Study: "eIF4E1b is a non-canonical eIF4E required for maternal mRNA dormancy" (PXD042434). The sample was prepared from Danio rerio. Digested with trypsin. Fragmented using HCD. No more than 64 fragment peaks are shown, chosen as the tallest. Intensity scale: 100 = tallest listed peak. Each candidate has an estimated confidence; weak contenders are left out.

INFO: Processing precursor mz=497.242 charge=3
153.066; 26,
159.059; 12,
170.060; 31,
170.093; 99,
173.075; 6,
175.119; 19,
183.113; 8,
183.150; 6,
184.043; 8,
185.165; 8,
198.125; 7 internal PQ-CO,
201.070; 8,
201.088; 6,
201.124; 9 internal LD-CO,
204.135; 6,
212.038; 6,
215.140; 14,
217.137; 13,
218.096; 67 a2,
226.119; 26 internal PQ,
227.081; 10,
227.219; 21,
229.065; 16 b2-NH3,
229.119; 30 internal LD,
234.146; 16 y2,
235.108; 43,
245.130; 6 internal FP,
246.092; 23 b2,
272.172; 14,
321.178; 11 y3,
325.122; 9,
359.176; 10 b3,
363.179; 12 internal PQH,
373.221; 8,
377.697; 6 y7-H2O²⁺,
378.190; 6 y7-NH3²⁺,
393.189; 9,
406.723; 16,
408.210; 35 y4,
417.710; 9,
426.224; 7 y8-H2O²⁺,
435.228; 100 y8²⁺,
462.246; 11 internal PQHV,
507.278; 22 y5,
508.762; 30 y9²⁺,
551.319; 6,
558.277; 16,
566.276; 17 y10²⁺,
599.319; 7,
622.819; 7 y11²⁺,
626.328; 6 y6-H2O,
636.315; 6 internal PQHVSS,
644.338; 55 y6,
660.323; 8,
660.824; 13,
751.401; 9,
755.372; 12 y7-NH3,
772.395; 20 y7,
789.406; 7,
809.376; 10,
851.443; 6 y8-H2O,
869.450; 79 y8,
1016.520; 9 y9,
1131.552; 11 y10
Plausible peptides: {"NMLDFPQHVSSSK": "99%"}
Modified residues: none; Theoretical neutral mass: 1488.7031 Da; Cleavages seen: 10 of 12; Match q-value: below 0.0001; Taxon: Danio rerio; Order not shown by the fragments: N1-M2, S12-K13